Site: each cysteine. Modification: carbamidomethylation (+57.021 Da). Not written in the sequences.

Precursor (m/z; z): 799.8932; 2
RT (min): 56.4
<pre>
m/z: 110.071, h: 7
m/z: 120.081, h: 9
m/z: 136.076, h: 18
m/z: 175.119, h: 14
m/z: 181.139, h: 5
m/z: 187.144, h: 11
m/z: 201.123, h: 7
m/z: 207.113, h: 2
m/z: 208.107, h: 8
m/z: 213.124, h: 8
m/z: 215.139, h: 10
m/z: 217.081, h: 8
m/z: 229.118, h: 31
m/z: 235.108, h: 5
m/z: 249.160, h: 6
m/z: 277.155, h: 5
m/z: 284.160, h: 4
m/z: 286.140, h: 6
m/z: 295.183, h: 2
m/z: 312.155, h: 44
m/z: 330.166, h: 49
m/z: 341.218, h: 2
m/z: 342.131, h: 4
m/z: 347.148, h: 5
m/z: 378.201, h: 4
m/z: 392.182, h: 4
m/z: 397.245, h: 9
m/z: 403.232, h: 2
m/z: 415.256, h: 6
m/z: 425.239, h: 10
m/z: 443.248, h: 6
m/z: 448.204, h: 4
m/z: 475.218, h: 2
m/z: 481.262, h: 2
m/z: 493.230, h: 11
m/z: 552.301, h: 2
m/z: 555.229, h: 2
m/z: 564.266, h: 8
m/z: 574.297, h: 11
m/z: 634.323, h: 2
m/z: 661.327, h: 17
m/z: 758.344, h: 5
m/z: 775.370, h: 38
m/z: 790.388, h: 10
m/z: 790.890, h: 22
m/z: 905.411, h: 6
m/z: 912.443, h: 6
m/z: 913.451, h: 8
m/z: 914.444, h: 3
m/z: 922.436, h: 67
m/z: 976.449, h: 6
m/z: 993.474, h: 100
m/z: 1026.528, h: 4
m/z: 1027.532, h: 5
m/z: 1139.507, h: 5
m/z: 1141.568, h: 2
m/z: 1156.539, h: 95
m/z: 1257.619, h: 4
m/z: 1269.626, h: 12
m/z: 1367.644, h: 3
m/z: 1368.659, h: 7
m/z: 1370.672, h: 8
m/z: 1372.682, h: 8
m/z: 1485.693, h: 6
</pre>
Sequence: IDTLYAFNSGNVER [0.99]
PTMs: none
From protein: 26S proteasome non-ATPase regulatory subunit 13 (PSMD13, Q9UNM6)
Precursor neutral mass: 1597.772 Da
Fragment matches: y9 993.474, y10 1156.539, y8 922.436, b3 330.166, b3-18 312.155, y7 775.370, b2 229.118, parent-18^2 790.890, immonium Y 136.076, y6 661.327, y1 175.119, y11 1269.626, internal DTLY 493.230, internal TL-28 187.144, y5 574.297, internal TL 215.139, b4-18 425.239, immonium F 120.081, y12 1370.672, internal DT 217.081, a2 201.123, y9-17 976.449, a4 415.256, y13 1485.693, internal LY-28 249.160, y8-17 905.411, b4 443.248, internal YA 235.108, y10-17 1139.507, y7-17 758.344, internal LY 277.155, internal TLY 378.201, y3 403.232, internal YA-28 207.113

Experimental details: Taxonomy: Homo sapiens. Precursor fragmentation: HCD.